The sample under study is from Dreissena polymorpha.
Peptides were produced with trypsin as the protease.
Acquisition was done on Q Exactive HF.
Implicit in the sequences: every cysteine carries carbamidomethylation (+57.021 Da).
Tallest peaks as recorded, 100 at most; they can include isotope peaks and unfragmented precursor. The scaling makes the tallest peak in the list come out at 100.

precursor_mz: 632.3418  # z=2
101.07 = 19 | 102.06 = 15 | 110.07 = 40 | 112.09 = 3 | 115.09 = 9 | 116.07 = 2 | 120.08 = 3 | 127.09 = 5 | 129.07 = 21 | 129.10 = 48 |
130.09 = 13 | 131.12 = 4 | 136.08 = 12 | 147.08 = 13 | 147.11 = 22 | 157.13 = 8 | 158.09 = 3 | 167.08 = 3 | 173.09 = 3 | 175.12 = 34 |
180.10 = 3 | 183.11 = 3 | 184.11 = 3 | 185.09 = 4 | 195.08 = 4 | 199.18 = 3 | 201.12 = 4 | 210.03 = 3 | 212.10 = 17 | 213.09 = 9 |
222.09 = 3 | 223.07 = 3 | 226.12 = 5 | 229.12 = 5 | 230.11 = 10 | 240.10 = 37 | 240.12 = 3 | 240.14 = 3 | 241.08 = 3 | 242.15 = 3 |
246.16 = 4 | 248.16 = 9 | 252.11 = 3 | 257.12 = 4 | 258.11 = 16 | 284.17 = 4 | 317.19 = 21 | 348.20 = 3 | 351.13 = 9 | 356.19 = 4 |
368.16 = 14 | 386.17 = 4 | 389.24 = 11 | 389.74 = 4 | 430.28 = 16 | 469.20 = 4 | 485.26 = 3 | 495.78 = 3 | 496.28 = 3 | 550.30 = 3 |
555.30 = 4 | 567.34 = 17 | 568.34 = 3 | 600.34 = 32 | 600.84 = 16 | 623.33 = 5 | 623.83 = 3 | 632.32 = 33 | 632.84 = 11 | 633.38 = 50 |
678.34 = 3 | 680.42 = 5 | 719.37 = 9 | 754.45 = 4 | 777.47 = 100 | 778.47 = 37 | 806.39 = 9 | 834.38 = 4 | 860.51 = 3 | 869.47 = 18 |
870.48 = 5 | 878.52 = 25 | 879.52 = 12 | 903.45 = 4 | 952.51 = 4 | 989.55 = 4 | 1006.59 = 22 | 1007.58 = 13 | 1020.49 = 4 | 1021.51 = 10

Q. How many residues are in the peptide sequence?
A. Peptide length = 11 residues.

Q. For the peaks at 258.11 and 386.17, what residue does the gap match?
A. The difference is 128.06, which corresponds to glutamine (Q), residue mass 128.06.

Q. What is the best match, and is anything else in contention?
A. EQQTPLHIAAR
ID confidence: 0.99

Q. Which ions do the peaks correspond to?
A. immonium Q 101.07; a1 102.06; immonium H 110.07; immonium R-NH3 112.09; y1-NH3 158.09; y1 175.12; a2 230.11; b2-H2O 240.10; b2-NH3 241.08; y2 246.16; internal QQ 257.12; b2 258.11; y5(2+) 284.17; y3 317.19; internal PLH 348.20; b3-H2O 368.16; b3 386.17; y7(2+) 389.24; y7(2+) 13C 389.74; y4 430.28; b4-H2O 469.20; y5-NH3 550.30; y5 567.34; y5 13C 568.34; precursor-H2O(2+) 623.33; precursor-H2O(2+) 13C 623.83; y6 680.42; y7 777.47; y7 13C 778.47; y8-H2O 860.51; y8 878.52; y8 13C 879.52; y9-NH3 989.55; y9 1006.59; y9 13C 1007.58

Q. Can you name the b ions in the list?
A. b2 and b3.